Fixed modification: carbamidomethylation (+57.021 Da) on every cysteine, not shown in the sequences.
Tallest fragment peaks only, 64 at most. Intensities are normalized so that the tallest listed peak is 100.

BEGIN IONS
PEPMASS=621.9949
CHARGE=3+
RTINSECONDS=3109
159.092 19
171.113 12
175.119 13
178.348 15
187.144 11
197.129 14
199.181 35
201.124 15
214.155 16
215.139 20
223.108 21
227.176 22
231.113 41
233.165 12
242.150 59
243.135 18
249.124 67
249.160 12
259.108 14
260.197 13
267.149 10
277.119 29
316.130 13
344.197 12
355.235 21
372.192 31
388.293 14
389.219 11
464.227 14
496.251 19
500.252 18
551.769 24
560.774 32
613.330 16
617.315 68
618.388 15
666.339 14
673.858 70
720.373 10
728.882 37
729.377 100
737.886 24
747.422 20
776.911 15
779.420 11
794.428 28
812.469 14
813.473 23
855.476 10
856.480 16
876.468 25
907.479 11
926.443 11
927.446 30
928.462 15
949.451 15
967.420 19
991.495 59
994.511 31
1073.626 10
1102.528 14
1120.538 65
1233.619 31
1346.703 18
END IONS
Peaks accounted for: 260.20: y2 +LK, 388.29: y3 +K, 618.39: y5 +TE, 747.42: y6 +E, 876.47: y7 +E, 991.50: y8 +D, 496.25: y8 2+, 1120.54: y9 +E, 560.77: y9 2+, 1233.62: y10 +L, 617.32: y10 2+, 1346.70: y11 +L, 673.86: y11 2+, 737.89: y12 2+ +Q, 794.43: y13 2+ +L, 277.12: b2 +EF, 1102.53: y9-H2O, 551.77: y9-H2O 2+, 728.88: y12-H2O 2+, 729.38: y12-NH3 2+, 259.11: b2-H2O, 372.19: b3-H2O, 500.25: b4-H2O, 613.33: b5-H2O, 249.12: a2, 199.18: int LL-CO, 214.16: int LQ-CO, 215.14: int LE-CO, 227.18: int LL, 242.15: int LQ, 243.14: int LE, 355.24: int LQL, 389.22: int FLQ
Sequence: EFLQLLEDEETEKLK [almost certain]
PTMs: none
Molecular formula: C83H134N18O30
Theoretical neutral mass: 1862.9513 Da
Bonds covered: 11 of 14
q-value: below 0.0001

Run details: Sample: Arabidopsis thaliana. Proteolytic enzyme: trypsin. Setup: Orbitrap Fusion Lumos, HCD.